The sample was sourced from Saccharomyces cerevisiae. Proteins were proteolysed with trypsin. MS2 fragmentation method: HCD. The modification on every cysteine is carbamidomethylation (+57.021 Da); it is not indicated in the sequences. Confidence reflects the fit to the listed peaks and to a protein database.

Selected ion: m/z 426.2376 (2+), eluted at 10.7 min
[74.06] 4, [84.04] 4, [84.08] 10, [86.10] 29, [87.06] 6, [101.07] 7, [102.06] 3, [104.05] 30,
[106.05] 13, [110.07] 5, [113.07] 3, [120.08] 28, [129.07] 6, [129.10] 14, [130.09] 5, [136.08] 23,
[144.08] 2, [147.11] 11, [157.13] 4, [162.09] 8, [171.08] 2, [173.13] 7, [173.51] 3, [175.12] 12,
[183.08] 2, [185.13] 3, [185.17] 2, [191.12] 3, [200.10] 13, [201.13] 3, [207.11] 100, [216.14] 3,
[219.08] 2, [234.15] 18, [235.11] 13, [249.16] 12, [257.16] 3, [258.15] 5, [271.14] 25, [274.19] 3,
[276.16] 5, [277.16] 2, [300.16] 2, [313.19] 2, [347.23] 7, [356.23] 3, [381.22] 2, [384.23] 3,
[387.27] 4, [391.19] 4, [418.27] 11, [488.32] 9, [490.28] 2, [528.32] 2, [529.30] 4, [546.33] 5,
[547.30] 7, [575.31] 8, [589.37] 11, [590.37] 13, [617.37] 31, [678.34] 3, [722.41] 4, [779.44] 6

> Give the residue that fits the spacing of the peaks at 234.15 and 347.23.
That is a gap of 113.08, so it matches leucine or isoleucine (L/I) (residue mass 113.08).

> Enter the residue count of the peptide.
It has 8 residues.

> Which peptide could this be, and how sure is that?
SFAQAISK
Estimated probability: 0.99

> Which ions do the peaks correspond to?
{"imm(Q-NH3)": 84.04, "imm(K-NH3)": 84.08, "imm(L/I)": 86.10, "imm(Q)": 101.07, "imm(F)": 120.08, "y1-H2O": 129.10, "y1-NH3": 130.09, "y1": 147.11, "int(AI-CO)": 157.13, "int(AI)": 185.13, "int(AQ)": 200.10, "y4-NH3++": 201.13, "a2": 207.11, "y2-H2O": 216.14, "y2": 234.15, "b2": 235.11, "int(AQA)": 271.14, "int(QAI)": 313.19, "y3": 347.23, "int(AQAI)": 384.23, "y4": 418.27, "y5-H2O": 528.32, "y5-NH3": 529.30, "y5": 546.33, "y6": 617.37}

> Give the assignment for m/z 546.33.
m/z 546.33 is identified as y5, representing the last 5 residues (QAISK), charge 1+.

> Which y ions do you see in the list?
y1, y2, y3, y4, y5 and y6.

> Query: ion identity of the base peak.
That's a2 at m/z 207.11, in other words the first 2 residues (SF), charge 1+, minus CO.

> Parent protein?
Uncharacterized protein YPR148C (YPR148C, Q06523), residues 147 to 154.